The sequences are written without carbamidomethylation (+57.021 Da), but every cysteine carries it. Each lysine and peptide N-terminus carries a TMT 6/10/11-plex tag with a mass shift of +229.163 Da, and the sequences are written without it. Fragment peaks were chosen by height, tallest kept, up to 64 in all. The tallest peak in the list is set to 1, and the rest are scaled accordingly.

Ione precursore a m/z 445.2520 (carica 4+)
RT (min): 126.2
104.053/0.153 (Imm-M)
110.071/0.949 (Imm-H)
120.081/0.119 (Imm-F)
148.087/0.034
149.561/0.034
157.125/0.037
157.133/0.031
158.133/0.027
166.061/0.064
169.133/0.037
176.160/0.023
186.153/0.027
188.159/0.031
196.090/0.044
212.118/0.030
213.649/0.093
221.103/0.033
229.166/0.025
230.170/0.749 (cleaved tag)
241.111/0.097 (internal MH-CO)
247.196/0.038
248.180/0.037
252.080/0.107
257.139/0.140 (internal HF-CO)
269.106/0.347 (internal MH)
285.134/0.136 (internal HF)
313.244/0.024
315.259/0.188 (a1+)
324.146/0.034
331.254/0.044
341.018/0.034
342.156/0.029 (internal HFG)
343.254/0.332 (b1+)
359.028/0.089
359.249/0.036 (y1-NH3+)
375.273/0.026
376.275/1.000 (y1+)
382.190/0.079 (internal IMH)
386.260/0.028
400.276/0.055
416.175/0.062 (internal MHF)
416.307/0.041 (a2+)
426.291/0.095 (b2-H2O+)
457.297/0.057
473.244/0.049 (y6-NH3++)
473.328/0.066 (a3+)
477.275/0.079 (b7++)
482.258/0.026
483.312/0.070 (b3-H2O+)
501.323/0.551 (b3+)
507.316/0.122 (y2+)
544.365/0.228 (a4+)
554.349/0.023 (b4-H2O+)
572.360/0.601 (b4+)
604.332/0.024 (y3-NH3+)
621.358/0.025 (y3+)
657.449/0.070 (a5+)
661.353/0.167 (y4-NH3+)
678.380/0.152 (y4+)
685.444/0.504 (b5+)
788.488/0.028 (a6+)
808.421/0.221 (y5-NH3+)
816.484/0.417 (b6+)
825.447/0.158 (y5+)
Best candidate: LTGAIMHFGNMK
Confidence: 0.99
Formula: C74[13C]8H134N18[15N]2O19S2 | Precursor error: +0.2 ppm | Explained intensity: 87% | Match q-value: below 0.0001 | Precursor neutral mass: 1776.979 Da | Stretches of unproven order: T2-G3

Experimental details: Biological source: Sus scrofa domesticus. Myocardial proteins were digested with trypsin on 30K filters and labelled with TMT10plex. Peptides were separated on a 50 cm C18 nano-column with a 300 min gradient and analysed on an Orbitrap Fusion by DDA with HCD fragmentation. Conditions of this sample: strain: Large White; material: myocardial tissue. Digestion enzyme: trypsin. Recorded with HCD fragmentation (instrument: Orbitrap Fusion).